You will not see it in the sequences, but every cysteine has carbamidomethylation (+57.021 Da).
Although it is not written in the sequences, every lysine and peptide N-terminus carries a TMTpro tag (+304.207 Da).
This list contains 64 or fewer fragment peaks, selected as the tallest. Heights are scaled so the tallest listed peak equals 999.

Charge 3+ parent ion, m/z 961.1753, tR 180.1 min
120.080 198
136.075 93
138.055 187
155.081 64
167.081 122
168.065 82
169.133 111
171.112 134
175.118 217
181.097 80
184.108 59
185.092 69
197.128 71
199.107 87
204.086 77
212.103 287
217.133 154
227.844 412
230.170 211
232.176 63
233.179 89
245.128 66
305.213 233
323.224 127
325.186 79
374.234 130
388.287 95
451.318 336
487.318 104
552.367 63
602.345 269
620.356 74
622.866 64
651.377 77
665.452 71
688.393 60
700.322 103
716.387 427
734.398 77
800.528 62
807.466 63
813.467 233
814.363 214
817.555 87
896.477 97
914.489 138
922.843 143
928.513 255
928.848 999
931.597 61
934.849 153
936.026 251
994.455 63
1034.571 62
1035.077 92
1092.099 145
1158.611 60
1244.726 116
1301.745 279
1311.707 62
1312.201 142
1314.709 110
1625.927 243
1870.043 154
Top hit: S[Phospho]LDNPTPFPNLGPSENPLKR
Estimated confidence: 99%
Runners-up: none
PTMs: phosphorylation on S1; Matched intensity: 40%; Bond coverage: 9 of 19; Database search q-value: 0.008; Precursor neutral mass: 2880.504 Da
Matched peaks: 716.387: b4-H3PO4, 1301.745: y9, 602.345: b3-H3PO4, 928.513: parent-H3PO4 3+, 1625.927: y12, 305.213: tag ion, 813.467: y12 2+, 175.118: y1, 814.363: b4, 120.080: F immonium, 1870.043: y14, 914.489: b6-H3PO4, 1244.726: y8, 487.318: b2-H3PO4, 700.322: b3, 1035.077: y16 2+ iso1, 817.555: y4, 325.186: internal PNL, 651.377: y9 2+, 622.866: y8 2+, 994.455: b6-H2O, 1034.571: y16 2+, 800.528: y4-NH3, 931.597: y5, 1158.611: b8-H3PO4

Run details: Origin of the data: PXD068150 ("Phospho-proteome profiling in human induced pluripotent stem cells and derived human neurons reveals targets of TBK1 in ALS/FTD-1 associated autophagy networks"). The sample was taken from Homo sapiens. Experimental condition: method: TMTpro 18-plex, Orbitrap HCD MS2. Protease for the digest: trypsin. Which fragmentation method? HCD.